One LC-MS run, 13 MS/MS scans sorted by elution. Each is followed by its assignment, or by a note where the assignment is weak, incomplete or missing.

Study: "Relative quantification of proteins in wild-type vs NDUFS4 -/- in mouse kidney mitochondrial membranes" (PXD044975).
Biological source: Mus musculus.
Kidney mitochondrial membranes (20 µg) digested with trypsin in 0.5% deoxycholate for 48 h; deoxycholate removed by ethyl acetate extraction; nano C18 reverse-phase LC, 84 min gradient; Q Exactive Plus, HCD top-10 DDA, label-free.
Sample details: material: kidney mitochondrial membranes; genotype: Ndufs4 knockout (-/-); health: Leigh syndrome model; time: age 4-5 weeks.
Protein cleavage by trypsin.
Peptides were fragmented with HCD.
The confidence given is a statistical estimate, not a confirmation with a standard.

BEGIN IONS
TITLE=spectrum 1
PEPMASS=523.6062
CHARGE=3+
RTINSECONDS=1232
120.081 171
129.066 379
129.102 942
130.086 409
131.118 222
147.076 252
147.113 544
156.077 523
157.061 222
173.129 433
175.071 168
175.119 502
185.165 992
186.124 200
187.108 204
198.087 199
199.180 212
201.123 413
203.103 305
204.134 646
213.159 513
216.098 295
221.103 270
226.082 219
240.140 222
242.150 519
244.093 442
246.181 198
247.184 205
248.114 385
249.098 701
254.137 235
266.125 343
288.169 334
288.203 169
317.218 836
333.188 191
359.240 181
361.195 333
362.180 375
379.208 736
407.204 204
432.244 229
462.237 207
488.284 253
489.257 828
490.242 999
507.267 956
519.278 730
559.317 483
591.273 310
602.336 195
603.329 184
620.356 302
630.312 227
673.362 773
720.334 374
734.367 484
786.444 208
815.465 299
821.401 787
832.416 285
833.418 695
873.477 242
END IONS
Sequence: QHLQIQSSQSDLGK, probability 0.99
Modifications: none; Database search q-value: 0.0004; Protein match: Glycine N-acyltransferase-like protein Keg1 (Keg1, Q9DCY0); Organism: Mus musculus; Residues whose order the peaks leave open: Q1-H2, S8-Q9
Fragment annotation:
m/z 147.113: y1
m/z 204.134: y2
m/z 317.218: y3
m/z 432.244: y4
m/z 519.278: y5
m/z 734.367: y7
m/z 821.401: y8
m/z 266.125: b2
m/z 379.208: b3
m/z 507.267: b4
m/z 254.137: b4++
m/z 620.356: b5
m/z 129.102: y1-H2O
m/z 130.086: y1-NH3
m/z 186.124: y2-H2O
m/z 187.108: y2-NH3
m/z 630.312: y6-NH3
m/z 248.114: b2-H2O
m/z 249.098: b2-NH3
m/z 361.195: b3-H2O
m/z 362.180: b3-NH3
m/z 489.257: b4-H2O
m/z 490.242: b4-NH3
m/z 602.336: b5-H2O
m/z 603.329: b5-NH3
m/z 147.076: int. SS-CO
m/z 157.061: int. SS-H2O
m/z 175.071: int. SS
m/z 198.087: int. QS-H2O
m/z 216.098: int. QS
m/z 242.150: int. LQ

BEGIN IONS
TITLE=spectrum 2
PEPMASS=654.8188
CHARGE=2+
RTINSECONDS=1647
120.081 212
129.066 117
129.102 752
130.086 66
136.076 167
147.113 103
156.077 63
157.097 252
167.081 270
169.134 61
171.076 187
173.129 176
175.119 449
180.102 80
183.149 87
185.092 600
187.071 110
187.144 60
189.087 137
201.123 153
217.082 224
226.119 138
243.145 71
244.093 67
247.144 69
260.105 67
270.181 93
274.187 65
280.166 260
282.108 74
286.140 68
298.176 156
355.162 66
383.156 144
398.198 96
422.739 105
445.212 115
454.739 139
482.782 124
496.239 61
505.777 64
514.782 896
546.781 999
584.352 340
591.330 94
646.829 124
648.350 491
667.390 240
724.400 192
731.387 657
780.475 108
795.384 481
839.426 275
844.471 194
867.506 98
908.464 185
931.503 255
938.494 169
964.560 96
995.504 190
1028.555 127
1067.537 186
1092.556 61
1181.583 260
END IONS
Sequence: TDPSIM[Oxidation]GGM[Oxidation]IVR, probability 0.99
Modifications: oxidation on M6 and oxidation on M9; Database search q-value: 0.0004; Protein match: ATP synthase peripheral stalk subunit OSCP, mitochondrial (Atp5po, Q9DB20); Organism: Mus musculus; Residues whose order the peaks leave open: T1-D2, G8-I10
Fragment annotation:
m/z 175.119: y1
m/z 274.187: y2
m/z 591.330: y5
m/z 648.350: y6
m/z 795.384: y7
m/z 398.198: y7++
m/z 908.464: y8
m/z 454.739: y8++
m/z 995.504: y9
m/z 1092.556: y10
m/z 546.781: y10++
m/z 217.082: b2
m/z 584.352: y6-CH4SO
m/z 731.387: y7-CH4SO
m/z 844.471: y8-CH4SO
m/z 422.739: y8-CH4SO++
m/z 931.503: y9-CH4SO
m/z 1028.555: y10-CH4SO
m/z 514.782: y10-CH4SO++
m/z 383.156: b4-H2O
m/z 496.239: b5-H2O
m/z 189.087: a2
m/z 286.140: a3
m/z 280.166: int. PSI-H2O
m/z 298.176: int. PSI
m/z 445.212: int. PSIM[Oxidation]

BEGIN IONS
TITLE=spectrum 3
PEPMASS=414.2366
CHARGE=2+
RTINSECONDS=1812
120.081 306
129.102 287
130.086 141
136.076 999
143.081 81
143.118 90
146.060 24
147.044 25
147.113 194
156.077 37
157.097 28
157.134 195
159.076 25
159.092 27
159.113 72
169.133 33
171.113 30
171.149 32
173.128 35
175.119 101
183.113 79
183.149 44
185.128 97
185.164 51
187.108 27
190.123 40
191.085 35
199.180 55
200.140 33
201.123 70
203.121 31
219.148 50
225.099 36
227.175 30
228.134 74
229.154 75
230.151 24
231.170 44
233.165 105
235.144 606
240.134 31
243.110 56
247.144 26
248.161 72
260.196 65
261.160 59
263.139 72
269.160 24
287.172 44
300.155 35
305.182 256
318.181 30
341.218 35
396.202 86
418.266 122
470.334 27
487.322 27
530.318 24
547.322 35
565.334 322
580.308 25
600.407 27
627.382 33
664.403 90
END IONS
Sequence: YVFLGTK, probability 0.99
Modifications: none; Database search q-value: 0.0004; Protein match: Meprin A subunit alpha (Mep1a, P28825); Organism: Mus musculus; Residues whose order the peaks leave open: none
Fragment annotation:
m/z 147.113: y1
m/z 248.161: y2
m/z 305.182: y3
m/z 418.266: y4
m/z 565.334: y5
m/z 664.403: y6
m/z 263.139: b2
m/z 580.308: b5
m/z 129.102: y1-H2O
m/z 130.086: y1-NH3
m/z 230.151: y2-H2O
m/z 287.172: y3-H2O
m/z 201.123: y4-NH3++
m/z 547.322: y5-H2O
m/z 235.144: a2
m/z 143.118: int. LG-CO
m/z 159.076: int. GT
m/z 171.113: int. LG
m/z 219.148: int. VF-CO
m/z 233.165: int. FL-CO
m/z 247.144: int. VF
m/z 261.160: int. FL
m/z 318.181: int. FLG
m/z 120.081: immonium F
m/z 136.076: immonium Y

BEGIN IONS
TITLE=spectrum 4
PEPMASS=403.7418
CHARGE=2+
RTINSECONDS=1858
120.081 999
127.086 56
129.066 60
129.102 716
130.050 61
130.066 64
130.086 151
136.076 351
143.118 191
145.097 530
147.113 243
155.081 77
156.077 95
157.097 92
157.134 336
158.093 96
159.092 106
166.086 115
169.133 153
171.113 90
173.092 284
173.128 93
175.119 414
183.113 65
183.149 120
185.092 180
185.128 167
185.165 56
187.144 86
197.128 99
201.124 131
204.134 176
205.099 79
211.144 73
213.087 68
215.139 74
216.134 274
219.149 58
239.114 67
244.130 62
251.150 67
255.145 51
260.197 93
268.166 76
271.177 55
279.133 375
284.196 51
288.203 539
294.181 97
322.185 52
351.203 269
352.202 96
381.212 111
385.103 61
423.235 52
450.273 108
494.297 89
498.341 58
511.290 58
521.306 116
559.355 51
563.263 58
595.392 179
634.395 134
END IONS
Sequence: TALAVFGK, probability 0.99
Modifications: none; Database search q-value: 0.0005; Protein match: Organic anion transporter 3 (Slc22a8, O88909); Organism: Mus musculus; Residues whose order the peaks leave open: T1-A2
Fragment annotation:
m/z 147.113: y1
m/z 204.134: y2
m/z 351.203: y3
m/z 450.273: y4
m/z 521.306: y5
m/z 634.395: y6
m/z 173.092: b2
m/z 129.102: y1-H2O
m/z 130.086: y1-NH3
m/z 155.081: b2-H2O
m/z 268.166: b3-H2O
m/z 145.097: a2
m/z 284.196: int. LAV
m/z 120.081: immonium F

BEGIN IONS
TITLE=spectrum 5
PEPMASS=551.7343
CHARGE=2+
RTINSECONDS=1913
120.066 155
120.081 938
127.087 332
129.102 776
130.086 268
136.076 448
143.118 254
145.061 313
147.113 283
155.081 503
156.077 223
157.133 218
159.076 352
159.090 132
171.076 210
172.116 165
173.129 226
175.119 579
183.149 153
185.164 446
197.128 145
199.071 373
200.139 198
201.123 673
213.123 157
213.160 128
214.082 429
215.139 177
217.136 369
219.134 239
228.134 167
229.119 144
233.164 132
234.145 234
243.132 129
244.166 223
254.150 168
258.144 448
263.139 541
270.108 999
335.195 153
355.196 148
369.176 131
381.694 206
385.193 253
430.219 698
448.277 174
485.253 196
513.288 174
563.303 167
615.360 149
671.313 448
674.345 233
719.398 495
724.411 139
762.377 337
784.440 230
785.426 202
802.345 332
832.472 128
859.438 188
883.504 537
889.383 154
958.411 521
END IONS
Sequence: no confident match

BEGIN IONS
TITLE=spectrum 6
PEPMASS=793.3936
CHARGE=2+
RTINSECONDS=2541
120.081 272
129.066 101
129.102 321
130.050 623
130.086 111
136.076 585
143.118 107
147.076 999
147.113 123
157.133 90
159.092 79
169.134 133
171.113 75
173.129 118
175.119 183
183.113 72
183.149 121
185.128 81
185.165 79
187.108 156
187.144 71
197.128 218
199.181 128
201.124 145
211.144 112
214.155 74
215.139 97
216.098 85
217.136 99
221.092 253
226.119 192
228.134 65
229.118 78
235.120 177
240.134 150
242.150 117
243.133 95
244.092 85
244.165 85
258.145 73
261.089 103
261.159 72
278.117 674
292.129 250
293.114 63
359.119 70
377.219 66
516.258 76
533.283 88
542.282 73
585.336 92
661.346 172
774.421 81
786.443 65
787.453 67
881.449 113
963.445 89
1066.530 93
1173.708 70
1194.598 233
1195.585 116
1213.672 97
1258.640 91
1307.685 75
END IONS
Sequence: no peptide assigned

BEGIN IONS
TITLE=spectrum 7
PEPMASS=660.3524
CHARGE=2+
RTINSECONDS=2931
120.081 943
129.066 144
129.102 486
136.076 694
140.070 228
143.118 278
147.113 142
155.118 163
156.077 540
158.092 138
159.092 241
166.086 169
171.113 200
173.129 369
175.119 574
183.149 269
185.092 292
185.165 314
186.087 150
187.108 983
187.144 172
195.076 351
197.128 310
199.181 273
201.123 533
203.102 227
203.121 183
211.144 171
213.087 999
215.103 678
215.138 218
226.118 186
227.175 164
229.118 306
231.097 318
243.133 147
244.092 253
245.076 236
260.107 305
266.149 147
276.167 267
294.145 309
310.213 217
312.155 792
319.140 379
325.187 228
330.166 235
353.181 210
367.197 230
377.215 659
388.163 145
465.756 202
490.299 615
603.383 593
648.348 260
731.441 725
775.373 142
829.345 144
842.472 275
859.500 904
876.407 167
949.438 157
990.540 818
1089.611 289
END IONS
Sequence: ETVMQQLLTTR, probability 0.99
Modifications: none; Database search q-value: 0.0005; Protein match: Plasmalemma vesicle-associated protein (Plvap, Q91VC4); Organism: Mus musculus; Residues whose order the peaks leave open: E1-T2
Fragment annotation:
m/z 175.119: y1
m/z 276.167: y2
m/z 377.215: y3
m/z 490.299: y4
m/z 603.383: y5
m/z 731.441: y6
m/z 859.500: y7
m/z 990.540: y8
m/z 1089.611: y9
m/z 231.097: b2
m/z 330.166: b3
m/z 158.092: y1-NH3
m/z 842.472: y7-NH3
m/z 213.087: b2-H2O
m/z 312.155: b3-H2O
m/z 203.102: a2
m/z 388.163: int. MQQ

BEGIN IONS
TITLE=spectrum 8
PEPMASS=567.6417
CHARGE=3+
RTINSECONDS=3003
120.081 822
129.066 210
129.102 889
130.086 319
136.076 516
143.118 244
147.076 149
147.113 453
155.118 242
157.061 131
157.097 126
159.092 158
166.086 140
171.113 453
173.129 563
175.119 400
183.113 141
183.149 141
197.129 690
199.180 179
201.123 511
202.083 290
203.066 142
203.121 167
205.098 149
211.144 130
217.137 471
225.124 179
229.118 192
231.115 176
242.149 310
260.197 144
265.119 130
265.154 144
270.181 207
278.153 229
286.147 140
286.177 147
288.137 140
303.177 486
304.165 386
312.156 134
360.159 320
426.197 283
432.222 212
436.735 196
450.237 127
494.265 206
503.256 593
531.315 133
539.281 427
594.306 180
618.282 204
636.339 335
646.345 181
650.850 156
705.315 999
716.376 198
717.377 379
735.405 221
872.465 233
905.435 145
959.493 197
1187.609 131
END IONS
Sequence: LGVMIDLSHVSVATMK, probability 0.99
Modifications: none; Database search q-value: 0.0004; Protein match: Dipeptidase 1 (Dpep1, P31428); Organism: Mus musculus; Residues whose order the peaks leave open: L1-G2, D6-L7, S11-V12, A13-T14
Fragment annotation:
m/z 147.113: y1
m/z 278.153: y2
m/z 450.237: y4
m/z 636.339: y6
m/z 735.405: y7
m/z 872.465: y8
m/z 436.735: y8++
m/z 959.493: y9
m/z 1187.609: y11
m/z 594.306: y11++
m/z 650.850: y12++
m/z 716.376: y13++
m/z 171.113: b2
m/z 270.181: b3
m/z 129.102: y1-H2O
m/z 130.086: y1-NH3
m/z 432.222: y4-H2O
m/z 143.118: a2
m/z 286.177: int. VSV
m/z 288.137: int. GVM
m/z 360.159: int. MID

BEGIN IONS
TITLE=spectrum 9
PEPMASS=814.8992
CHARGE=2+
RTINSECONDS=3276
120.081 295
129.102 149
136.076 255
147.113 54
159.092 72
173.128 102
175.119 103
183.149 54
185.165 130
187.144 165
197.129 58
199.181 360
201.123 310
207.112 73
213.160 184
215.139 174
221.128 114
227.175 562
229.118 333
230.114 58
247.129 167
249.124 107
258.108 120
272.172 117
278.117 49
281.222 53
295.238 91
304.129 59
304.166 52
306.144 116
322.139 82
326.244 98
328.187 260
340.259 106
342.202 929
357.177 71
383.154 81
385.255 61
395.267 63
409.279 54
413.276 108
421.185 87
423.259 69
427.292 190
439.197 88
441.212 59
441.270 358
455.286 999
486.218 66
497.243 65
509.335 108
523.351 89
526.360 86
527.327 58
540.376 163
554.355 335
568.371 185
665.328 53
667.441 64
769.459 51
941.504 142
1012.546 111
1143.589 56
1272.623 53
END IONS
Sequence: DLQEMAGDEIAALPR, probability 0.99
Modifications: none; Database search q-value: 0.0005; Protein match: Small ribosomal subunit protein uS14m (Mrps14, Q9CR88); Organism: Mus musculus; Residues whose order the peaks leave open: D1-L2, G7-D8, E9-I10
Fragment annotation:
m/z 175.119: y1
m/z 272.172: y2
m/z 385.255: y3
m/z 527.327: y5
m/z 769.459: y7
m/z 941.504: y9
m/z 1012.546: y10
m/z 1143.589: y11
m/z 1272.623: y12
m/z 229.118: b2
m/z 357.177: b3
m/z 486.218: b4
m/z 201.123: a2

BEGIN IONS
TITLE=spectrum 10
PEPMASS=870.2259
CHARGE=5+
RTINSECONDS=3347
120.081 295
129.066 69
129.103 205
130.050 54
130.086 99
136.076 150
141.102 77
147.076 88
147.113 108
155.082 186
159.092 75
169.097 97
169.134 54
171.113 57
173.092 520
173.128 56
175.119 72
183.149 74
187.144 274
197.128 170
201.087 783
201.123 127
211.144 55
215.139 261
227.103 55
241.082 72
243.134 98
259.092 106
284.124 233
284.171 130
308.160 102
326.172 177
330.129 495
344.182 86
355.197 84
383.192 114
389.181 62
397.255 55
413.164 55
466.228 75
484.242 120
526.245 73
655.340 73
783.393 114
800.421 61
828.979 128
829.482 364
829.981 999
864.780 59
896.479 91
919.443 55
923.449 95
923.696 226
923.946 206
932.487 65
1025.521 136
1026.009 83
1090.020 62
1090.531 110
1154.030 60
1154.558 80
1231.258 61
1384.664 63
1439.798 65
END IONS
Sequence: AEEITIPADVTPEKVPTHIVDYSEAEQTEEELQEEIHK, probability 0.90
Modifications: none; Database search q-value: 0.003; Protein match: Mitochondrial Rho GTPase 2 (Rhot2, Q8JZN7); Organism: Mus musculus; Residues whose order the peaks leave open: A1-E2, I4-Q27, T28-E29
Fragment annotation:
m/z 147.113: y1
m/z 284.171: y2
m/z 397.255: y3
m/z 655.340: y5
m/z 783.393: y6
m/z 896.479: y7
m/z 1025.521: y8
m/z 1154.558: y9
m/z 1384.664: y11
m/z 201.087: b2
m/z 330.129: b3
m/z 129.103: y1-H2O
m/z 130.086: y1-NH3
m/z 383.192: y6-H2O++
m/z 526.245: b5-H2O
m/z 173.092: a2
m/z 284.124: int. PAD
m/z 326.172: int. EIT-H2O
m/z 344.182: int. EIT
m/z 355.197: int. PEK
m/z 484.242: int. PADVT
m/z 136.076: immonium Y

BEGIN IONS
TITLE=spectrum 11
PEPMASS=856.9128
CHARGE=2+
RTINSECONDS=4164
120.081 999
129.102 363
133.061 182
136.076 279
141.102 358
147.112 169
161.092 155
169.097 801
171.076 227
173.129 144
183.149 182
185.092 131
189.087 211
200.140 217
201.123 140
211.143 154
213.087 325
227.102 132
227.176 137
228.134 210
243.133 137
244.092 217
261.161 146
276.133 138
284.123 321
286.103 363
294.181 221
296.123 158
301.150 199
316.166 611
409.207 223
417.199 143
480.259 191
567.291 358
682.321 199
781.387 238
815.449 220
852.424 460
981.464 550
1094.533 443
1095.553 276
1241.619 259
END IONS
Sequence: TSDPAFLEAVDSWFK, probability 0.99
Modifications: none; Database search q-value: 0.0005; Protein match: Beta-galactosidase-1-like protein (Glb1l, Q8VC60); Organism: Mus musculus; Residues whose order the peaks leave open: T1-S2, D3-A5, F6-L7
Fragment annotation:
m/z 147.112: y1
m/z 294.181: y2
m/z 480.259: y3
m/z 567.291: y4
m/z 682.321: y5
m/z 781.387: y6
m/z 852.424: y7
m/z 981.464: y8
m/z 1241.619: y10
m/z 189.087: b2
m/z 129.102: y1-H2O
m/z 171.076: b2-H2O
m/z 286.103: b3-H2O
m/z 161.092: a2
m/z 141.102: int. PA-CO
m/z 169.097: int. PA
m/z 185.092: int. DP-CO
m/z 213.087: int. DP
m/z 243.133: int. LE
m/z 261.161: int. FL
m/z 284.123: int. DPA
m/z 316.166: int. PAF
m/z 120.081: immonium F

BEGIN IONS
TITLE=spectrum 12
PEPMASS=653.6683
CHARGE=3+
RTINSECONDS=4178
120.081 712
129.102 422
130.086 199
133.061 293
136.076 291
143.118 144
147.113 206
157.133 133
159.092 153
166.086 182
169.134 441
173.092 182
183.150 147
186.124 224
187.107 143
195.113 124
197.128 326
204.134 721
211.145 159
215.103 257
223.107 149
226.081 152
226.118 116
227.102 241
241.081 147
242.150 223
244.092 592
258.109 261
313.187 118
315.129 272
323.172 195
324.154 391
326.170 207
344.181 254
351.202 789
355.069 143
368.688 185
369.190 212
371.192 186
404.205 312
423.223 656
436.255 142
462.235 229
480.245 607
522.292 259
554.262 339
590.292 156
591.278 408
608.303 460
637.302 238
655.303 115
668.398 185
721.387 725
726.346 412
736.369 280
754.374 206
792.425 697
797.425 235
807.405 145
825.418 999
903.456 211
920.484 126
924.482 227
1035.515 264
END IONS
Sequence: VPPEVMTAVDQALQEFGK, probability 0.99
Modifications: none; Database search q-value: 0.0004; Protein match: Peroxisomal 2,4-dienoyl-CoA reductase [(3E)-enoyl-CoA-producing] (Decr2, Q9WV68); Organism: Mus musculus; Residues whose order the peaks leave open: V1-P2, P3-E4, M6-T7
Fragment annotation:
m/z 147.113: y1
m/z 204.134: y2
m/z 351.202: y3
m/z 480.245: y4
m/z 608.303: y5
m/z 721.387: y6
m/z 792.425: y7
m/z 920.484: y8
m/z 1035.515: y9
m/z 197.128: b2
m/z 423.223: b4
m/z 522.292: b5
m/z 754.374: b7
m/z 825.418: b8
m/z 924.482: b9
m/z 129.102: y1-H2O
m/z 130.086: y1-NH3
m/z 186.124: y2-H2O
m/z 187.107: y2-NH3
m/z 462.235: y4-H2O
m/z 590.292: y5-H2O
m/z 591.278: y5-NH3
m/z 903.456: y8-NH3
m/z 736.369: b7-H2O
m/z 807.405: b8-H2O
m/z 169.134: a2
m/z 797.425: a8
m/z 173.092: int. TA
m/z 195.113: int. PP
m/z 215.103: int. VD
m/z 227.102: int. PE
m/z 242.150: int. LQ
m/z 244.092: int. DQ
m/z 258.109: int. QE
m/z 313.187: int. QAL
m/z 315.129: int. DQA
m/z 324.154: int. PPE
m/z 326.170: int. PEV
m/z 371.192: int. LQE
m/z 554.262: int. PPEVM
m/z 120.081: immonium F

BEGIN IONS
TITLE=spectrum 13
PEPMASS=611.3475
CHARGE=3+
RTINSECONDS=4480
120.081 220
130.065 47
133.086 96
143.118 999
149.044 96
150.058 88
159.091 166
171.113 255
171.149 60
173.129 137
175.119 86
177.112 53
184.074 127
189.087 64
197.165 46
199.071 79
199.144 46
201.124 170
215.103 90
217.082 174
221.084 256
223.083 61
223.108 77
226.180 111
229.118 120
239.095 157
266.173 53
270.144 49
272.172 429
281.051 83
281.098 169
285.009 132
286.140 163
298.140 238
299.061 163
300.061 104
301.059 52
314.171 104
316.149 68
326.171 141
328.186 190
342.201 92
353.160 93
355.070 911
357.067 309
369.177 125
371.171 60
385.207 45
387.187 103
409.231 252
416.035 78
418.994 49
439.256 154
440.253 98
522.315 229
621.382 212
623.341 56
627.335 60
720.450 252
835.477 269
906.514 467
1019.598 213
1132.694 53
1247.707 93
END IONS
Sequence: GLDTVVDLLADVVLHPR, probability 0.99
Modifications: none; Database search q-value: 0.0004; Protein match: Mitochondrial-processing peptidase subunit alpha (Pmpca, Q9DC61); Organism: Mus musculus; Residues whose order the peaks leave open: G1-L2, D7-L8
Fragment annotation:
m/z 175.119: y1
m/z 272.172: y2
m/z 409.231: y3
m/z 522.315: y4
m/z 621.382: y5
m/z 720.450: y6
m/z 835.477: y7
m/z 906.514: y8
m/z 1019.598: y9
m/z 1247.707: y11
m/z 171.113: b2
m/z 286.140: b3
m/z 387.187: b4
m/z 369.177: b4-H2O
m/z 143.118: a2
m/z 171.149: int. VV-CO
m/z 173.129: int. TV-CO
m/z 189.087: int. DT-CO
m/z 199.071: int. DT-H2O
m/z 199.144: int. VV
m/z 201.124: int. TV
m/z 215.103: int. VD
m/z 217.082: int. DT
m/z 229.118: int. LD
m/z 298.140: int. DTV-H2O
m/z 314.171: int. VVD
m/z 316.149: int. DTV
m/z 328.186: int. VDL
m/z 342.201: int. DLL
m/z 385.207: int. ADVV